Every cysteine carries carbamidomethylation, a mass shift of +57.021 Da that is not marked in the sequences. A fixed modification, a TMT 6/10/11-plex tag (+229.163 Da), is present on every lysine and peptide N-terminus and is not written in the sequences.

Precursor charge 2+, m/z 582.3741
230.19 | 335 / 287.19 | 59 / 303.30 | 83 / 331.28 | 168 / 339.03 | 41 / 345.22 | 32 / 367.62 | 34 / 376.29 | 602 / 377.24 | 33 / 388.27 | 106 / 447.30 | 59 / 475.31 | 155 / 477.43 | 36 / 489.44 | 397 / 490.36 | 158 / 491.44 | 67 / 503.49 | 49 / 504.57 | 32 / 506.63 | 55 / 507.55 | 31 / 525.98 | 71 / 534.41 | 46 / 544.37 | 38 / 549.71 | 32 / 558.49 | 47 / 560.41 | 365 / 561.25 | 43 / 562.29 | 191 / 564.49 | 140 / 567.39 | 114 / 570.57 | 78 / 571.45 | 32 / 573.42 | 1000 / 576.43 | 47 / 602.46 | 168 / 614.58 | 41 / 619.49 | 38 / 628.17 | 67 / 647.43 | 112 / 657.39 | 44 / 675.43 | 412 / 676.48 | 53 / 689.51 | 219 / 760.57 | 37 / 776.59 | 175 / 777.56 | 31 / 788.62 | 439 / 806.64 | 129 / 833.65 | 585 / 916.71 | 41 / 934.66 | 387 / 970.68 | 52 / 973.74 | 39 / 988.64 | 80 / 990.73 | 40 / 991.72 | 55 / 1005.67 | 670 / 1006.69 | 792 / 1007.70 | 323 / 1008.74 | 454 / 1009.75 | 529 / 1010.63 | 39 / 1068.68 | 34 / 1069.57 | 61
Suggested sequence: TGSSLLK, 99%
Modified residues: only the fixed ones | Monoisotopic mass: 1162.7327 Da | Matched intensity: 48% | Backbone bonds with an ion: 6 of 6 | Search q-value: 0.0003 | From protein: WD repeat and HMG-box DNA-binding protein 1 (WDHD1, O75717) | Residues whose order the peaks leave open: none
Matched peaks: a(1)+ (303.30) | b(1)+ (331.28) | y(1)+ (376.29) | y(1)+ iso1 (377.24) | b(2)+ (388.27) | a(3)+ (447.30) | b(3)+ (475.31) | y(2)+ (489.44) | y(2)+ iso1 (490.36) | b(4)-H2O+ (544.37) | b(4)+ (562.29) | p-H2O++ (573.42) | y(3)+ (602.46) | a(5)+ (647.43) | b(5)-H2O+ (657.39) | b(5)+ (675.43) | b(5)+ iso1 (676.48) | y(4)+ (689.51) | y(5)+ (776.59) | y(5)+ iso1 (777.56) | b(6)+ (788.62) | y(6)+ (833.65)

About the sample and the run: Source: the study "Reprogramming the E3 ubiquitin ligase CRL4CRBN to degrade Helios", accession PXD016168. The sample was prepared from Homo sapiens. Sample conditions: run type: fraction series; strain: Jurkat; material: cells; health: T-cell acute lymphoblastic leukemia cell line; time: 4 hours; tmt channels: vehicle (DMSO) x3, ALV1 1 µM, ALV2 1 µM; fraction: 20. Digestion: trypsin. Precursors were fragmented using CID; instrument: Orbitrap Fusion Lumos. Fragments were measured at unit resolution, so match them within 0.5 m/z.